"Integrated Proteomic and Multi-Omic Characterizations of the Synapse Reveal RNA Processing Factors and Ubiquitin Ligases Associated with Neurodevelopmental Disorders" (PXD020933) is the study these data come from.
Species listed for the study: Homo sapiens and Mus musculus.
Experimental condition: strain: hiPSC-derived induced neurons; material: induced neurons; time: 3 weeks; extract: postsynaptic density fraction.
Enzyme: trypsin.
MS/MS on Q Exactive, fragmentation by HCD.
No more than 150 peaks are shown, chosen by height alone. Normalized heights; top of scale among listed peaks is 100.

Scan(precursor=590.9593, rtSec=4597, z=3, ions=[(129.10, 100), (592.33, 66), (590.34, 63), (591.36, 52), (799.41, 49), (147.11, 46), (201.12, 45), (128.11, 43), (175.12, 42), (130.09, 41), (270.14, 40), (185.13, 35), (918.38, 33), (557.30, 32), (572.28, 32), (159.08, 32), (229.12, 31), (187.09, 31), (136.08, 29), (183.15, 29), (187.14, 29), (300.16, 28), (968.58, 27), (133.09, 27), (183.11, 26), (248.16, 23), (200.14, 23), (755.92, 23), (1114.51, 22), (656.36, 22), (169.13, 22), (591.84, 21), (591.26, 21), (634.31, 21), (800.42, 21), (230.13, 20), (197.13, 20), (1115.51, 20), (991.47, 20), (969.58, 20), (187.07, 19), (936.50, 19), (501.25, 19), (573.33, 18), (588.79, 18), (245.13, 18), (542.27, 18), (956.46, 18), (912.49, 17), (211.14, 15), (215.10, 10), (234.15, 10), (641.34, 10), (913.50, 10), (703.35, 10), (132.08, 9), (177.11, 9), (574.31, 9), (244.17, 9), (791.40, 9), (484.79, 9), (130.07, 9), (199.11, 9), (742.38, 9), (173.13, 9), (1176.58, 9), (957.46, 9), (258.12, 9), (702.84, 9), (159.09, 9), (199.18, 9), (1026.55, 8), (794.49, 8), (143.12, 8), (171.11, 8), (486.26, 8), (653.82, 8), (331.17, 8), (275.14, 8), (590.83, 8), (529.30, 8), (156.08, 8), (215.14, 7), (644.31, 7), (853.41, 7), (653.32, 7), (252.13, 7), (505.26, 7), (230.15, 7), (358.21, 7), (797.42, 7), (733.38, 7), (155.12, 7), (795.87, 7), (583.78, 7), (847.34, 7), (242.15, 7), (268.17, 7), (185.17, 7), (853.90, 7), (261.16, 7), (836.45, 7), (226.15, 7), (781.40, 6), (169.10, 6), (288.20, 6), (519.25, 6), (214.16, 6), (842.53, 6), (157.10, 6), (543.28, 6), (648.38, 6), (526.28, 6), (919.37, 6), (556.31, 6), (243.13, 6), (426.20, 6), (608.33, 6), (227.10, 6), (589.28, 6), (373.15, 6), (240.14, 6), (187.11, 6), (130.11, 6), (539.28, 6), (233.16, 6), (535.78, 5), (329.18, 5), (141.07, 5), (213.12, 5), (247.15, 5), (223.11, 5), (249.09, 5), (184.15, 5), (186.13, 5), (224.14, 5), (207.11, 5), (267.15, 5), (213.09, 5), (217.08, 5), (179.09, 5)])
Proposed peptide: DAIFPIPVAC(cam)DAPC(cam)PK
Certainty: 99%
Other candidates: n/a
Monoisotopic mass: 1769.8481 Da | Cleavages seen: 9 of 15 | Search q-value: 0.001 | Observed mass: 1769.856 Da
Ion assignments: 129.10 -> y1-H2O, 130.09 -> y1-NH3, 130.11 -> y1-H2O isotope, 147.11 -> y1, 159.08 -> a2, 187.07 -> b2, 226.15 -> y2-H2O, 244.17 -> y2, 300.16 -> b3, 501.25 -> y4, 572.28 -> y5, 653.82 -> y12-H2O++, 847.34 -> y7, 918.38 -> y8, 1114.51 -> y10, 1115.51 -> y10 isotope